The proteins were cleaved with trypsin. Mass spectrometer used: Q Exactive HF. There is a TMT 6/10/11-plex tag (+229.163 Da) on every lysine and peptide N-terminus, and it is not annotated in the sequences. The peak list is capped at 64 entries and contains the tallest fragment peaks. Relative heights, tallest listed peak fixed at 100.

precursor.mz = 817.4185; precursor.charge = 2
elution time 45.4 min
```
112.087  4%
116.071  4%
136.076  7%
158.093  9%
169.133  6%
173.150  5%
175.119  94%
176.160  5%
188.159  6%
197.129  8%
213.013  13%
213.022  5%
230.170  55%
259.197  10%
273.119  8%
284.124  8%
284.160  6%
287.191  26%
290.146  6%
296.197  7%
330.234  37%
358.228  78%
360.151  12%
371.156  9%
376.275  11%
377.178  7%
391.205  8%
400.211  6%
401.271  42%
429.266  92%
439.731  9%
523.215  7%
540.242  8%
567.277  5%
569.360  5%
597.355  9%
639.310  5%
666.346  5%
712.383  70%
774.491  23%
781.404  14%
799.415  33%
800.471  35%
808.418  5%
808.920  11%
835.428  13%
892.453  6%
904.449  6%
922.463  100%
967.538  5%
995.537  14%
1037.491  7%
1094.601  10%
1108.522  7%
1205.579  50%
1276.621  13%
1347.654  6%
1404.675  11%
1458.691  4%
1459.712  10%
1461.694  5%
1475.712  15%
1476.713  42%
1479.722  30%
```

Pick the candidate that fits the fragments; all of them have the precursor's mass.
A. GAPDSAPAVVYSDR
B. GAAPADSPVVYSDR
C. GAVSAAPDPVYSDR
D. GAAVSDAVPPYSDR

Chosen: B (GAAPADSPVVYSDR). b and y ions matched: 12 for A, 20 for B, 12 for C and 13 for D.

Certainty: 0.99
Annotated peaks: 112.087 (imm R-NH3), 136.076 (imm Y), 158.093 (y1-NH3), 169.133 (int. PV-CO), 175.119 (y1), 197.129 (int. PV), 230.170 (cleaved tag), 259.197 (a1), 273.119 (y2-NH3), 284.124 (int. PAD), 284.160 (int. SPV), 287.191 (b1), 290.146 (y2), 296.197 (int. PVV), 330.234 (a2), 358.228 (b2), 360.151 (y3-NH3), 371.156 (int. PADS), 377.178 (y3), 401.271 (a3), 429.266 (b3), 523.215 (y4-NH3), 540.242 (y4), 567.277 (int. PADSPV), 569.360 (a5), 597.355 (b5), 639.310 (y5), 712.383 (b6), 781.404 (b7-H2O), 799.415 (b7), 808.418 (prec-H2O(2+)), 835.428 (y7), 904.449 (y8-H2O), 922.463 (y8), 967.538 (a9), 995.537 (b9), 1037.491 (y9), 1094.601 (b10), 1108.522 (y10), 1205.579 (y11), 1276.621 (y12), 1347.654 (y13)